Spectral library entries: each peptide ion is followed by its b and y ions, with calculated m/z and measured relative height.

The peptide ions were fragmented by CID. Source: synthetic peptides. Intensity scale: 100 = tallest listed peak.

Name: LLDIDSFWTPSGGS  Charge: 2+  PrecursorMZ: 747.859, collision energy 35
307.125 <1> y4
342.202 <3> b3
404.178 <35> y5
455.286 <3> b4
505.225 <95> y6
570.313 <7> b5
657.345 <16> b6
691.305 <82> y7
804.414 <19> b7
838.373 <16> y8
925.405 <6> y9
990.493 <100> b8
1040.432 <5> y10
1091.541 <46> b9
1153.516 <1> y11
1188.594 <1> b10
1268.543 <2> y12
1275.626 <5> b11

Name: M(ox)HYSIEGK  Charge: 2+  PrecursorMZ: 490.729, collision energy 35
147.113 <1> y1
204.134 <41> y2
267.150 <3> y5 2+
268.102 <2> b4 2+
285.102 <28> b2
333.177 <6> y3
417.676 <13> b7 2+
446.261 <5> y4
448.165 <20> b3
533.293 <33> y5
535.197 <4> b4
648.281 <5> b5
696.356 <100> y6
777.324 <53> b6
833.415 <8> y7
834.345 <8> b7

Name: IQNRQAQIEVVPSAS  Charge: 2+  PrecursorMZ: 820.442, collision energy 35
356.193 <2> b3
361.172 <42> y4
460.240 <12> y5
541.291 <2> b9 2+
590.825 <13> b10 2+
640.353 <16> b5
688.351 <7> y7
711.390 <2> b6
732.402 <3> b13 2+
767.920 <17> b14 2+
801.435 <2> y8
839.448 <3> b7
952.532 <11> b8
1081.575 <4> b9
1180.643 <22> b10
1279.712 <100> b11

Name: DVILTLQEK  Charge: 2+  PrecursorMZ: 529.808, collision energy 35
215.103 <38> b2
276.155 <5> y2
328.187 <51> b3
404.214 <18> y3
422.761 <51> y7 2+
441.271 <35> b4
517.298 <25> y4
542.318 <11> b5
618.346 <73> y5
655.403 <8> b6
731.430 <100> y6
783.461 <5> b7
844.514 <88> y7
912.504 <4> b8

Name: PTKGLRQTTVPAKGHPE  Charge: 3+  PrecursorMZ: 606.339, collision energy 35
199.108 <2> b2
245.113 <26> y2
249.158 <5> b5 2+
327.203 <3> b3
368.193 <30> y7 2+
417.727 <4> y8 2+
439.194 <4> y4
441.761 <3> b8 2+
492.285 <18> b9 2+
497.308 <8> b5
518.775 <4> y10 2+
541.819 <50> b10 2+
567.289 <6> y5
582.804 <5> y11 2+
590.346 <5> b11 2+
625.864 <3> b12 2+
638.326 <5> y6
653.409 <2> b6
660.855 <3> y12 2+
689.912 <3> b13 2+
717.397 <5> y13 2+
718.423 <4> b14 2+
735.378 <59> y7
745.907 <32> y14 2+
781.468 <1> b7
786.952 <100> b15 2+
809.955 <31> y15 2+
834.447 <19> y8
835.478 <20> b16 2+
860.479 <14> y16 2+
882.516 <1> b8
935.495 <2> y9
983.563 <2> b9
1082.632 <19> b10

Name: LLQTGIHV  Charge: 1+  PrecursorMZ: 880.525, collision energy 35
255.145 <13> y2
355.234 <6> b3
368.229 <6> y3
425.251 <9> y4
456.282 <1> b4
513.303 <9> b5
526.298 <31> y5
626.387 <20> b6
654.357 <9> y6
763.446 <100> b7
767.441 <4> y7

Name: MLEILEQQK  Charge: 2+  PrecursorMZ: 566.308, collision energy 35
245.132 <32> b2
275.171 <4> y2
374.174 <44> b3
403.230 <19> y3
444.245 <6> y7 2+
487.258 <38> b4
500.787 <7> y8 2+
532.273 <71> y4
600.343 <36> b5
645.357 <74> y5
729.385 <21> b6
758.441 <59> y6
857.444 <8> b7
887.483 <100> y7
985.502 <15> b8
1000.567 <8> y8

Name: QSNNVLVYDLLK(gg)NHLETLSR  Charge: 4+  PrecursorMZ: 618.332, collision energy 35
262.151 <2> y2
359.708 <1> y6 2+
375.235 <1> y3
404.555 <3> y9 3+
428.238 <6> y7 2+
442.249 <6> y10 3+
444.184 <2> b4
476.283 <10> y4
479.944 <17> y11 3+
485.259 <30> y8 2+
518.286 <8> y12 3+
543.252 <8> b5
572.641 <96> y13 3+
584.972 <7> b14 3+
606.328 <100> y9 2+
622.667 <2> b15 3+
643.358 <86> y15 3+
656.336 <10> b6
662.870 <78> y10 2+
665.681 <1> b16 3+
676.381 <20> y16 3+
714.395 <8> y17 3+
718.409 <5> y6
719.412 <27> y11 2+
737.059 <27> b18 3+
751.404 <2> b12 2+
752.410 <4> y18 3+
755.405 <10> b7
776.926 <37> y12 2+
781.420 <9> y19 3+
808.426 <1> b13 2+
858.457 <57> y13 2+
907.992 <16> y14 2+
964.534 <12> y15 2+
969.511 <1> y8
1033.495 <5> b9
1128.111 <3> y18 2+
1146.579 <1> b10

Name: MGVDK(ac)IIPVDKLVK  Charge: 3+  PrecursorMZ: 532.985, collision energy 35
189.069 <3> b2
244.184 <1> y4 2+
288.138 <2> b3
343.681 <2> b6 2+
400.223 <29> b7 2+
403.165 <2> b4
456.300 <5> y8 2+
512.842 <2> y9 2+
573.270 <5> b5
597.895 <8> y10 2+
602.387 <2> y5
655.408 <19> y11 2+
676.386 <1> b12 2+
686.354 <39> b6
701.456 <2> y6
704.942 <23> y12 2+
733.453 <100> y13 2+
798.508 <61> y7
799.438 <21> b7
911.592 <2> y8